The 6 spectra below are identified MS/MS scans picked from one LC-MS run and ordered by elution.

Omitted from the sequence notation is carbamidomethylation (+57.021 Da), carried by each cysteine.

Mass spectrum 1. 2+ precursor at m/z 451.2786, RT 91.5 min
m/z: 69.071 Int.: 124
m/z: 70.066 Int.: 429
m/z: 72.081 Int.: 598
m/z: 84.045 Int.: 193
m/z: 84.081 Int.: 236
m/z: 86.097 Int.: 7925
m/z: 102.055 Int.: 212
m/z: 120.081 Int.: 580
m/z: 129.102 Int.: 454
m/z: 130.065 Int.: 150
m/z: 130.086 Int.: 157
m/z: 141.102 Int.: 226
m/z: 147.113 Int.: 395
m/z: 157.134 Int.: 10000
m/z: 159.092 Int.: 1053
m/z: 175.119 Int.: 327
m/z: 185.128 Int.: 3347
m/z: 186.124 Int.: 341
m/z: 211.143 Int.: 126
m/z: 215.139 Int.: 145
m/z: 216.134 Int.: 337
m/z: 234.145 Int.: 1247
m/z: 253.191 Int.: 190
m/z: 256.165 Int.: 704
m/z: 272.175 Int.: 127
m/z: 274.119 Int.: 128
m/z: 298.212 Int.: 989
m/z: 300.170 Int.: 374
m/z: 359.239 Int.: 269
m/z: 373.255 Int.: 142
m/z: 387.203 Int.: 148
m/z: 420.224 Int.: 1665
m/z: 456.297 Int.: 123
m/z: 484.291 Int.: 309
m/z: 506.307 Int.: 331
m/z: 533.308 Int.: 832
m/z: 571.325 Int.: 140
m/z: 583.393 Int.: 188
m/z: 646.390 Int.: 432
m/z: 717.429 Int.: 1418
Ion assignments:
y(1) +K: 147.113
y(2) +S: 234.145
y(3) +W: 420.224
y(4) +L: 533.308
y(5) +L: 646.390
y(6) +A: 717.429
b(2) +AI: 185.128
b(3) +A: 256.165
y(1)-H2O: 129.102
y(1)-NH3: 130.086
y(2)-H2O: 216.134
a(2): 157.134
LW-CO internal: 272.175
WS internal: 274.119
IAL internal: 298.212
LW internal: 300.170
LWS internal: 387.203
ALLW internal: 484.291
imm(K-NH3): 84.081
imm(L/I): 86.097
imm(W): 159.092
Top hit: AIALLWSK (very strong)
Bond coverage: 6 of 7
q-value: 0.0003
Species: Dicentrarchus labrax
Neutral mass: 900.543 Da

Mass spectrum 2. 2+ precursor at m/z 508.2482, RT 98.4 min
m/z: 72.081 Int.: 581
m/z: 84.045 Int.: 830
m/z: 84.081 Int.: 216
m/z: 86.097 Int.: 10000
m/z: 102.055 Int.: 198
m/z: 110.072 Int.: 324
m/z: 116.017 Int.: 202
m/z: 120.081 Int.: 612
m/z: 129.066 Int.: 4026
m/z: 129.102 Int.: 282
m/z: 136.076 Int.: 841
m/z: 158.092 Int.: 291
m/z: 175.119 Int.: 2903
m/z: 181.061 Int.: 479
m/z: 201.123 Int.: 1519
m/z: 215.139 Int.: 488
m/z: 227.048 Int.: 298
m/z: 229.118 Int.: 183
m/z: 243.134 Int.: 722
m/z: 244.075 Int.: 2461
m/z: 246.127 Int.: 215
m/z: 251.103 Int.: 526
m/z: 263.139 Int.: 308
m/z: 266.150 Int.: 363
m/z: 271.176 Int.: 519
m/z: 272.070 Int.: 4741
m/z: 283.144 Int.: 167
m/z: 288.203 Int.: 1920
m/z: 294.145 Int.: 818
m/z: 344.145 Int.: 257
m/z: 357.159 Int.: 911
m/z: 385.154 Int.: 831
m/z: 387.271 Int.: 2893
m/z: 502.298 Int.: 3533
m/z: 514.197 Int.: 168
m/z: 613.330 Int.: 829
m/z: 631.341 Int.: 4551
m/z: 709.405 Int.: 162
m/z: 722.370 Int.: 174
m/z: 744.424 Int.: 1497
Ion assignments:
y(1) +R: 175.119
y(2) +I: 288.203
y(3) +V: 387.271
y(4) +D: 502.298
y(5) +E: 631.341
y(6) +I: 744.424
b(2) +[-17.0265]-QC: 272.070
b(3) +I: 385.154
b(4) +E: 514.197
y(1)-NH3: 158.092
y(2)-NH3: 271.176
y(5)-H2O: 613.330
a(1): 84.045
a(2): 244.075
a(3): 357.159
IE-CO internal: 215.139
IE internal: 243.134
EDV internal: 344.145
imm(V): 72.081
imm(L/I): 86.097
imm(E): 102.055
Top hit: [-17.0265]-QCIEDVIR (very strong)
Bond coverage: 6 of 7
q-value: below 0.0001
Neutral mass: 1014.482 Da

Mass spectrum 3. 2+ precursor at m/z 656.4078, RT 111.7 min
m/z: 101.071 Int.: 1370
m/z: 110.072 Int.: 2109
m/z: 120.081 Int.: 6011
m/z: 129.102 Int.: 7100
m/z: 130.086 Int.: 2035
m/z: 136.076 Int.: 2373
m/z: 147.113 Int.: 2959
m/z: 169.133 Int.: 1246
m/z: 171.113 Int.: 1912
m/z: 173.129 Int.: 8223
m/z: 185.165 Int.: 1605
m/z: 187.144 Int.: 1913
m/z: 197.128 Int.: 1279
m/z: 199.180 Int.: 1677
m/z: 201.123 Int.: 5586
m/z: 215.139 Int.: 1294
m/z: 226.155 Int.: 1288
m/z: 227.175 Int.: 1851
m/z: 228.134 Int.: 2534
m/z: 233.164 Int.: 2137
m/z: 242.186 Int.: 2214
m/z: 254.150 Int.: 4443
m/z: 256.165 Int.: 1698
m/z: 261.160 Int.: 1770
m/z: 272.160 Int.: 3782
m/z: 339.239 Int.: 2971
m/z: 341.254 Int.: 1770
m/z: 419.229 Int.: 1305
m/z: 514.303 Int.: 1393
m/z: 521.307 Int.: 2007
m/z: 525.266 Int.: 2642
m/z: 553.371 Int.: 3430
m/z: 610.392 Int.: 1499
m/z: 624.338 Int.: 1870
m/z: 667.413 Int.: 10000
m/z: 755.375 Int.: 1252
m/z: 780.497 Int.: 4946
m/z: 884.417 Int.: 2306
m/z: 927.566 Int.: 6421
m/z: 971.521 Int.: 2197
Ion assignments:
y(1) +K: 147.113
y(5): 553.371
y(6) +G: 610.392
y(7) +G: 667.413
y(8) +L: 780.497
y(9) +F: 927.566
b(2) +IG: 171.113
b(3) +T: 272.160
y(1)-H2O: 129.102
y(1)-NH3: 130.086
y(3)-H2O: 341.254
b(3)-H2O: 254.150
b(5)-H2O: 514.303
TI-CO internal: 187.144
TI-H2O internal: 197.128
TI internal: 215.139
LGG internal: 228.134
IF-CO internal: 233.164
IF internal: 261.160
GTIF internal: 419.229
imm(F): 120.081
Top hit: IGTIFLGGPPLVK (very strong)
Bond coverage: 8 of 12
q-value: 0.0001
Species: Dicentrarchus labrax
Neutral mass: 1310.801 Da

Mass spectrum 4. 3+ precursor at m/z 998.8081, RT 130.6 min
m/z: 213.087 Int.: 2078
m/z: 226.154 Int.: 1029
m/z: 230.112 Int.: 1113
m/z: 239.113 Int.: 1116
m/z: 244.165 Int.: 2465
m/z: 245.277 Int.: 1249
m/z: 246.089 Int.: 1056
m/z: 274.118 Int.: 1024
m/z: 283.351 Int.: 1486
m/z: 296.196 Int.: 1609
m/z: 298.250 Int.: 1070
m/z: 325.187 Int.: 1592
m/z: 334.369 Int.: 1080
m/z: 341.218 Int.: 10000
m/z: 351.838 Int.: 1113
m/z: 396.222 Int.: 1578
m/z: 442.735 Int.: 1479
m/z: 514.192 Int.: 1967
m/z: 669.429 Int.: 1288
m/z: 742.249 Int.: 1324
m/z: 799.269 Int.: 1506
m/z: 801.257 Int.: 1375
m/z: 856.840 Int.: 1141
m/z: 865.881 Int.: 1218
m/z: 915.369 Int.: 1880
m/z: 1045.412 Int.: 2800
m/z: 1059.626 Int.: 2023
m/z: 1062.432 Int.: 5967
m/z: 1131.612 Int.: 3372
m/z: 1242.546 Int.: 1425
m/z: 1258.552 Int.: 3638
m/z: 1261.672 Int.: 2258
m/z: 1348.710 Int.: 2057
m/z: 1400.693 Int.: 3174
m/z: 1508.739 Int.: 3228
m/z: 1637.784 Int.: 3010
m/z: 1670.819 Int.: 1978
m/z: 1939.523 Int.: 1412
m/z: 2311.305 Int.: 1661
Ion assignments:
y(2) +PK: 244.165
y(3) +P: 341.218
y(6) +LSK: 669.429
y(10): 1059.626
y(12) +SD: 1261.672
y(13) +S: 1348.710
y(14) +C: 1508.739
y(15) +E: 1637.784
b(8): 915.369
b(9) +F: 1062.432
b(11) +PV: 1258.552
y(2)-H2O: 226.154
b(9)-NH3: 1045.412
PD internal: 213.087
NM internal: 246.089
PVV internal: 296.196
PDWD internal: 514.192
Top hit: VPDWDNMGFPVVECSSDGSFVLSKPPK (strong)
Bond coverage: 11 of 26
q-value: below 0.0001
Species: Dicentrarchus labrax
Neutral mass: 2993.402 Da

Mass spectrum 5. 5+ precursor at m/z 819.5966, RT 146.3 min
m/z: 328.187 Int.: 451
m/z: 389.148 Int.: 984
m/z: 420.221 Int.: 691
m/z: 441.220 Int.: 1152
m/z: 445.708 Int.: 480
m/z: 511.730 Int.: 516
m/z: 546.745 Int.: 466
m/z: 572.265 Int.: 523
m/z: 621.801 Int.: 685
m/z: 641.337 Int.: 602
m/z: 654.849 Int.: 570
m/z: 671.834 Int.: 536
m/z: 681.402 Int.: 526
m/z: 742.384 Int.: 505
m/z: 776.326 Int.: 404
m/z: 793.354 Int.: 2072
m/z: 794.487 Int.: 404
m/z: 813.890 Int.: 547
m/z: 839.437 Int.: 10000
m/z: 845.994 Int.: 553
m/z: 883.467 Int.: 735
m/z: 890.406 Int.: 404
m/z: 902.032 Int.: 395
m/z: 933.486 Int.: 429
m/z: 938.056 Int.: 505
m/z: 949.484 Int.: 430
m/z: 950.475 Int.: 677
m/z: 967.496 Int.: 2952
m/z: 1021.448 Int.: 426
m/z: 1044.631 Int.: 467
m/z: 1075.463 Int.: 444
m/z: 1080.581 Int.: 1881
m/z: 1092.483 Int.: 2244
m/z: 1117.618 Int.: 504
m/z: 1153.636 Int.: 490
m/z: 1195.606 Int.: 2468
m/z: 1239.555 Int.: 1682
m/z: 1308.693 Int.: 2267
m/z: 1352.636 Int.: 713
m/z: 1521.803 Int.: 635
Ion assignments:
y(3) +HER: 441.220
y(5) +SI: 641.337
y(6) +T: 742.384
y(7) +P: 839.437
y(7)++: 420.221
y(8) +Q: 967.496
y(9) +I: 1080.581
y(10) +D: 1195.606
y(11) +L: 1308.693
y(11)++: 654.849
y(13) +NV: 1521.803
y(17)++: 933.486
b(6): 793.354
b(7) +P: 890.406
b(8) +M: 1021.448
b(9) +A: 1092.483
b(10) +F: 1239.555
b(11) +I: 1352.636
y(8)-H2O: 949.484
y(8)-NH3: 950.475
b(6)-NH3: 776.326
b(9)-NH3: 1075.463
VLD internal: 328.187
MEQ internal: 389.148
Top hit: LLYECNPMAFIMEQAGGMATTGSVNVLDIQPTSIHER (strong)
Bond coverage: 16 of 36
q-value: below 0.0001
Species: Dicentrarchus labrax
Neutral mass: 4092.947 Da

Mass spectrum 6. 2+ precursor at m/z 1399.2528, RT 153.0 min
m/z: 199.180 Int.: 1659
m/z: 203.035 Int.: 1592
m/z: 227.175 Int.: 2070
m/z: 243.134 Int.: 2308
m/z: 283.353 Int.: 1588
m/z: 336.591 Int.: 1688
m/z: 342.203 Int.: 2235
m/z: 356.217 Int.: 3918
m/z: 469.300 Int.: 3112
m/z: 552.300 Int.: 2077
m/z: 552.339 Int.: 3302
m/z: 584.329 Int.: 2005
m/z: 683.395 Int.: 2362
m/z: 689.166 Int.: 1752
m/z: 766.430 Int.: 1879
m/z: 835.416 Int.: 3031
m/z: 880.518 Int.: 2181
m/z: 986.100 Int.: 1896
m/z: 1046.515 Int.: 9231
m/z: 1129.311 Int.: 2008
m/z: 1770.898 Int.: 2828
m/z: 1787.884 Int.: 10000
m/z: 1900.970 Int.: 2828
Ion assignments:
y(7): 835.416
y(9) +PN: 1046.515
y(16): 1787.884
y(17) +L: 1900.970
b(2) +LI: 227.175
b(3) +E: 356.217
b(4) +L: 469.300
b(6) +VD: 683.395
a(2): 199.180
IE internal: 243.134
ELV internal: 342.203
Top hit: LIELVDITLPLMADTLPNPFSDEIK (strong)
Bond coverage: 8 of 24
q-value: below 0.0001
Species: Dicentrarchus labrax
Neutral mass: 2796.491 Da

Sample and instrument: The specimen is from Dicentrarchus labrax. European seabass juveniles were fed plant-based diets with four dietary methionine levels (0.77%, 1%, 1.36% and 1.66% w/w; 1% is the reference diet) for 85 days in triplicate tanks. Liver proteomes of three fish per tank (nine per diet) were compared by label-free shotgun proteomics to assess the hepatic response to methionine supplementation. Sample details: material: liver; time: 85 days of feeding. Cleavage enzyme: trypsin. Spectrometer: Q Exactive.